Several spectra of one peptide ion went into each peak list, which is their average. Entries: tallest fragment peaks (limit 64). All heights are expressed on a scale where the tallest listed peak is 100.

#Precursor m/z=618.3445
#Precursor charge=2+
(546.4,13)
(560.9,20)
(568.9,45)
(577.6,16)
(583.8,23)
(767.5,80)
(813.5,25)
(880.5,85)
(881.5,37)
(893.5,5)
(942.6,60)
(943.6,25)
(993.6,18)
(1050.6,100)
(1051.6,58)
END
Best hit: GKGLLC(cam)AIEFK
Confidence: firm, 99%
Order not fixed by the main ion series: G1-K2, C6-I8, F10-K11
Interpreted peaks: y(6) at 767.5 | y(7) at 880.5 | y(8) at 993.6 | y(9) at 1050.6 | b(8) at 813.5 | b(9) at 942.6 | y(7) iso1 at 881.5 | b(9) iso1 at 943.6 | y(9) iso1 at 1051.6

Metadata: The sample is from Plasmodium falciparum. The data were collected using CID fragmentation. Fragment masses are of low resolution, good to about 0.5 m/z.